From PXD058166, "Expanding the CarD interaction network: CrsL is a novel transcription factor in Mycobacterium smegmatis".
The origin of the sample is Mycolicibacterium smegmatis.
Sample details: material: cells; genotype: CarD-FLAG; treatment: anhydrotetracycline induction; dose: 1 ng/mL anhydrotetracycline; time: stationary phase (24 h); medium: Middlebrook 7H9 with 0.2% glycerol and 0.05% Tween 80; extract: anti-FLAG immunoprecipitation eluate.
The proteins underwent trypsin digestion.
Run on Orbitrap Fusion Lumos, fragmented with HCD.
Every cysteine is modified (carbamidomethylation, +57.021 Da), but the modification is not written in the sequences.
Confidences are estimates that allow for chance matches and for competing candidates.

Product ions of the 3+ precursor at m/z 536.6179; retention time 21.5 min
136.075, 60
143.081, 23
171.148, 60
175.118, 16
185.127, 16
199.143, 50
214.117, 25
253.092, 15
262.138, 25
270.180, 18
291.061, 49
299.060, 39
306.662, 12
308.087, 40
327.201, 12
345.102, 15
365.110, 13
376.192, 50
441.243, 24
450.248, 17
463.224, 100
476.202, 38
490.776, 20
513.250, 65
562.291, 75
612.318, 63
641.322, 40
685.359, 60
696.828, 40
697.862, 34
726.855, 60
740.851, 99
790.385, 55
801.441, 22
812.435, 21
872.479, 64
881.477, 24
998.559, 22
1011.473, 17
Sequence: AAALAAKQETDSYIR
Confidence in the match: fairly confident, 90%
PTMs: none
Monoisotopic mass: 1606.8315 Da
Intensity explained: 15%
Precursor neutral mass: 1606.832 Da
Residues the ladder does not order: A5-K7, Q8-I14
Peak labels:
136.075, 60 [Imm-Y]
143.081, 23 [b2]
171.148, 60 [?]
175.118, 16 [y1]
185.127, 16 [?]
199.143, 50 [?]
214.117, 25 [b3]
253.092, 15 [?]
262.138, 25 [?]
270.180, 18 [?]
291.061, 49 [?]
299.060, 39 [?]
306.662, 12 [?]
308.087, 40 [?]
327.201, 12 [b4]
345.102, 15 [?]
365.110, 13 [?]
376.192, 50 [?]
441.243, 24 [?]
450.248, 17 [?]
463.224, 100 [?]
476.202, 38 [?]
490.776, 20 [?]
513.250, 65 [?]
562.291, 75 [?]
612.318, 63 [?]
641.322, 40 [y11^2]
685.359, 60 [?]
696.828, 40 [?]
697.862, 34 [y12^2]
726.855, 60 [?]
740.851, 99 [?]
790.385, 55 [?]
801.441, 22 [?]
812.435, 21 [?]
872.479, 64 [?]
881.477, 24 [?]
998.559, 22 [?]
1011.473, 17 [y8]
Further peaks fit a co-eluting peptide: RSEIAQLTVVGSHGR, 3+, precursor 537.30. Ions: 513.250 y5, 612.318 y6, 685.359 b6, 812.435 y8, 998.559 b9